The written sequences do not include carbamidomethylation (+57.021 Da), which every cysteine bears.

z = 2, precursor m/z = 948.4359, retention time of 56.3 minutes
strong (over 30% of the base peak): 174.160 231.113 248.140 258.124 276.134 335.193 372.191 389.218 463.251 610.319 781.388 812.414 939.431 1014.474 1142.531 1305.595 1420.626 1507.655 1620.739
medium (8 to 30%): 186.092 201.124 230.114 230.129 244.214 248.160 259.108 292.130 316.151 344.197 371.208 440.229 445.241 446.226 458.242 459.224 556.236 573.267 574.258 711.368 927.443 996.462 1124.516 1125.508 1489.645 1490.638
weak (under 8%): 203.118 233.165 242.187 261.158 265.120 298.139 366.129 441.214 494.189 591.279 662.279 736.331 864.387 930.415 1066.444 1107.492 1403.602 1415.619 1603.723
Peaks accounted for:
248.16,y2
335.19,y3
463.25,y4
610.32,y5
711.37,y6
812.41,y7
927.44,y8
1014.47,y9
1142.53,y10
1305.60,y11
1420.63,y12
1507.66,y13
1620.74,y14
276.13,b2
389.22,b3
591.28,b5
445.24,y4-H2O
446.23,y4-NH3
996.46,y9-H2O
1124.52,y10-H2O
1125.51,y10-NH3
1403.60,y12-NH3
1489.65,y13-H2O
1490.64,y13-NH3
1603.72,y14-NH3
258.12,b2-H2O
259.11,b2-NH3
371.21,b3-H2O
372.19,b3-NH3
458.24,b4-H2O
459.22,b4-NH3
573.27,b5-H2O
736.33,b6-H2O
864.39,b7-H2O
1066.44,b9-H2O
1415.62,b12-H2O
248.14,a2
939.43,p-H2O++
201.12,internal IS
233.17,internal FI-CO
261.16,internal FI
292.13,internal YQ
298.14,internal ISD-H2O
316.15,internal ISD
366.13,internal SDY
494.19,internal SDYQ
Proposed peptide: QFISDYQSDTTFQSTK
Probability: 99%
Chemical formula: C83H122N20O31
Theoretical neutral mass: 1894.8585 Da
Precursor mass error: -0.7 ppm
Matched intensity: 83%
Cleavages seen: 13 of 15
Neutral mass: 1894.857 Da
Order taken from the database: Q1-F2, T15-K16

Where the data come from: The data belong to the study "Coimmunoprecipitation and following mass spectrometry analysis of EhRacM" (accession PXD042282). The sample under study is from Entamoeba histolytica HM-1:IMSS. Recorded for this sample: strain: HM-1:IMSS; material: trophozoites; genotype: HA-EhRacM overexpression; treatment: DSP crosslinking; medium: BIS medium; extract: anti-HA co-immunoprecipitation eluate. The digestion used trypsin. For these measurements the instrument was Orbitrap Fusion Lumos.